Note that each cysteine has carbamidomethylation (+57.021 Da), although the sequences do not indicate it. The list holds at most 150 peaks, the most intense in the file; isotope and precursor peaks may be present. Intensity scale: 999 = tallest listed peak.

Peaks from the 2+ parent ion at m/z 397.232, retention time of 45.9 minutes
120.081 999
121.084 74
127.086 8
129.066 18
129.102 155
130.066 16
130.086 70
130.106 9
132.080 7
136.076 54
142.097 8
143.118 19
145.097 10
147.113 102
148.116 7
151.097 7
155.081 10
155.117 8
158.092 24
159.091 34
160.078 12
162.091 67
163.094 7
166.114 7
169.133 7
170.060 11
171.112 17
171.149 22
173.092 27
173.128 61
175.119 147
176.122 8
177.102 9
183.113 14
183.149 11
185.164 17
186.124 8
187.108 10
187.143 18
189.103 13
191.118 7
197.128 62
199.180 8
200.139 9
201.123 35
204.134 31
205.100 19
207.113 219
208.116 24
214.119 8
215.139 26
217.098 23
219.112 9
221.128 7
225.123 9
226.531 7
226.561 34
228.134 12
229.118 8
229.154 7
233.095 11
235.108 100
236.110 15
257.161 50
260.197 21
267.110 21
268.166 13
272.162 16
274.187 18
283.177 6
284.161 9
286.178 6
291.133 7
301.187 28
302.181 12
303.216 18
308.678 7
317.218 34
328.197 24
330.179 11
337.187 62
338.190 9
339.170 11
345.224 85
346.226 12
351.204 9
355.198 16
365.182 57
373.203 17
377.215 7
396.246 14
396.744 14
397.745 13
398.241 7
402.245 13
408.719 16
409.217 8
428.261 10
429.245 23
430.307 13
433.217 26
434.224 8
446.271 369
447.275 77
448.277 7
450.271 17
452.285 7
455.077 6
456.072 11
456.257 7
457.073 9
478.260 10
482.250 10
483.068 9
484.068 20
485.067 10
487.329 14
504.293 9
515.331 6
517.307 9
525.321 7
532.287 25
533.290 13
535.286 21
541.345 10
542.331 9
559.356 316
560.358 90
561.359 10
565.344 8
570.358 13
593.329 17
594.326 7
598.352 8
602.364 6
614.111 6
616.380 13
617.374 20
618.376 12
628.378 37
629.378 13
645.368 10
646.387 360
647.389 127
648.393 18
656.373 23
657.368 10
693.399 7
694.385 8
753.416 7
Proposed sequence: FSITAVR (0.99)
PTMs: none; Backbone bonds with an ion: 6 of 6; Protein match: Radical SAM protein YgiQ (Ferpe_0790, H9UBL3); Neutral mass: 792.449 Da; Order not shown by the fragments: none
Interpreted peaks:
120.081 → imm(F)
121.084 → imm(F) isotope
143.118 → int AV-28
145.097 → int TA-28
155.081 → int TA-18
158.092 → y1-17
171.112 → int AV
173.092 → int TA
173.128 → int SI-28
175.119 → y1
176.122 → y1 isotope
183.113 → int SI-18
187.143 → int IT-28
197.128 → int IT-18
201.123 → int SI
207.113 → a2
208.116 → a2 isotope
215.139 → int IT
217.098 → b2-18
235.108 → b2
236.110 → b2 isotope
257.161 → y2-17
268.166 → int ITA-18
272.162 → int TAV
274.187 → y2
286.178 → int ITA
328.197 → y3-17
330.179 → b3-18
345.224 → y3
346.226 → y3 isotope
428.261 → y4-18
429.245 → y4-17
446.271 → y4
447.275 → y4 isotope
448.277 → y4 2nd isotope
541.345 → y5-18
542.331 → y5-17
559.356 → y5
560.358 → y5 isotope
561.359 → y5 2nd isotope
628.378 → y6-18
629.378 → y6-18 isotope
646.387 → y6
647.389 → y6 isotope
648.393 → y6 2nd isotope

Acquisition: Sample source (organism): Fervidobacterium pennivorans DSM 9078. Experimental condition: strain: DSM 9078; genome: CP003260. Digest: trypsin. The instrument was Orbitrap Exploris 480.